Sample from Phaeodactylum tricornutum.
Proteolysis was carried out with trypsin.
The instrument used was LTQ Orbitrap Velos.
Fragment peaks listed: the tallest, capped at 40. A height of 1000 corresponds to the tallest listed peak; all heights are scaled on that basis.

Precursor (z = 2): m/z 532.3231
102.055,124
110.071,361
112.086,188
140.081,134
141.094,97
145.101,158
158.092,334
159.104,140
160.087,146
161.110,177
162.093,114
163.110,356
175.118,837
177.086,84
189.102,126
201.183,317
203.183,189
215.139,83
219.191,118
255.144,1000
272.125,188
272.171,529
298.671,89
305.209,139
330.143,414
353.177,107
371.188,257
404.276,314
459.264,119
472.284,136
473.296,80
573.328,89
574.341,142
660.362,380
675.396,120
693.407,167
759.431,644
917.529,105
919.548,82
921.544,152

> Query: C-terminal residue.
Residue: arginine (R).

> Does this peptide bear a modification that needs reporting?
Yes. Modification(s): an iTRAQ 8-plex tag on the N-terminus.

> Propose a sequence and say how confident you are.
[+304.2054]-VSTTVPR
Posterior probability: 99%

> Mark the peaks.
y1	175.118
y2	272.171
y4	472.284
y5	573.328
y6	660.362
b1	404.276
b4	693.407
y1-17	158.092
y2-17	255.144
b2-18	473.296
b3-18	574.341
b4-18	675.396
immonium R-17	112.086
whole tag	305.209

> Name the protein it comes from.
60S ribosomal protein L3 (PHATR_13361, B5Y405), residues 260 to 266.

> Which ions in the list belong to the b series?
b1 and b4.

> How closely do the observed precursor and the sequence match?
Referenced to the computed m/z of 532.3243, the error is -2.2 ppm.